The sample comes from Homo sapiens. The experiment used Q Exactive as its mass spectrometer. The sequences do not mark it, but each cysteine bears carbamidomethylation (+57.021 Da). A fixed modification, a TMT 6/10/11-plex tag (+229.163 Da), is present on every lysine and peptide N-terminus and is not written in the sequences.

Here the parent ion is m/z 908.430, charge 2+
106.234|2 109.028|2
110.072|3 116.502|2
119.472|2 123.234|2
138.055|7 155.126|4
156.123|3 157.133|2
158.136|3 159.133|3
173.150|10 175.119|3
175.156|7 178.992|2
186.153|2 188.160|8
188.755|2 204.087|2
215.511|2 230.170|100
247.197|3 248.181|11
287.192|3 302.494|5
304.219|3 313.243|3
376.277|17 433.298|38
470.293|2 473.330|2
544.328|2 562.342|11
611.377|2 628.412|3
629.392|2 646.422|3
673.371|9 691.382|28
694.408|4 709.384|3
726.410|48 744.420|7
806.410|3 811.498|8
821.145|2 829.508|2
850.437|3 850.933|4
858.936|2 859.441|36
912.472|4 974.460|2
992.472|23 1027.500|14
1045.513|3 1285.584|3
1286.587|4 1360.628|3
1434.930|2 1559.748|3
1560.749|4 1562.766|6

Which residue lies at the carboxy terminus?
Residue: lysine (K).

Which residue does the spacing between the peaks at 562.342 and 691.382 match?
Here the gap is 129.040, a match for glutamate (E) with its residue mass of 129.043.

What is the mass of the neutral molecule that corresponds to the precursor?
The calculation (m/z − 1.00728) × 2 returns 1814.845 Da.

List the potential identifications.
GS[+79.9663]RVDGEDEEGK
P(correct): 0.99

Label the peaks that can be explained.
230.170 cleaved tag; 726.410 b5-H3PO4; 433.298 y2; 859.441 precursor-H3PO4^2+; 691.382 y4; 992.472 y7; 376.277 y1; 1027.500 b8-H3PO4; 562.342 y3; 673.371 y4-H2O; 1286.587 b10-H3PO4 iso1; 912.472 b7-H3PO4; 806.410 y5; 1285.584 b10-H3PO4; 287.192 b1; 544.328 y3-H2O; 611.377 b4-H3PO4; 974.460 y7-H2O

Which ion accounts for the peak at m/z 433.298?
The m/z 433.298 peak is y2, meaning the last 2 residues (GK), charge 1+.

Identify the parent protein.
A-kinase anchor protein 8-like (AKAP8L, Q9ULX6), residues 325 to 336.

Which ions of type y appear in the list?
y1, y2, y3, y4, y5 and y7.

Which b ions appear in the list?
b1.